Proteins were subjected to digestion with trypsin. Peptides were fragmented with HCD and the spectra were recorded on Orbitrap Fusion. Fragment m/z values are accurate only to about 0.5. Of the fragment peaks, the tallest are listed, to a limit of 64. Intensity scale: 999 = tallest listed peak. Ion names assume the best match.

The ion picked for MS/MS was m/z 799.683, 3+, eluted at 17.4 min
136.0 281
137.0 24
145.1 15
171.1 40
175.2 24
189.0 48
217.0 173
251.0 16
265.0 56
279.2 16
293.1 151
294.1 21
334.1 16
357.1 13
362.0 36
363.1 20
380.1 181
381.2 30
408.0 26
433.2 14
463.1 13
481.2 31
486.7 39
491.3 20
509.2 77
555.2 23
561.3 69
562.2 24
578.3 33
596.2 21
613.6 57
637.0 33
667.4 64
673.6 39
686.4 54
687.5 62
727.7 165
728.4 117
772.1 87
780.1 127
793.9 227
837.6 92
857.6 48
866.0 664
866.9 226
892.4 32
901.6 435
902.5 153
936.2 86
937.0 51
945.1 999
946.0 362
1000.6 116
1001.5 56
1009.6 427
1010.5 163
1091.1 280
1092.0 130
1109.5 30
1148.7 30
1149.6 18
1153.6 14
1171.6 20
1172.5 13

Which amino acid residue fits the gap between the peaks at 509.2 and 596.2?
Gap of 87.0 observed, consistent with residue mass 87.0 for serine (S).

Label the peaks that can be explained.
175.2,y1
686.4,y6
486.7,y9 2+
1109.5,y10
637.0,y11 2+
687.5,y12 2+
780.1,y14 2+
837.6,y15 2+
866.0,y16 2+
901.6,y17 2+
945.1,y18 2+
1009.6,y19 2+
1091.1,y20 2+
727.7,y20 3+
1148.7,y21 2+
217.0,b2
380.1,b3
509.2,b4
596.2,b5
892.4,y17-H2O 2+
1000.6,y19-H2O 2+
362.0,b3-H2O
491.3,b4-H2O
578.3,b5-H2O
189.0,a2
936.2,y18-H2O 2+ or b9-NH3
793.9,precursor-H2O 3+
136.0,imm. Y
381.2,b3 iso1

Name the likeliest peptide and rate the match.
* TDYESAGDNATYHGTKGEHTSR 0.99

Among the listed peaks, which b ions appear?
b2, b3, b4 and b5.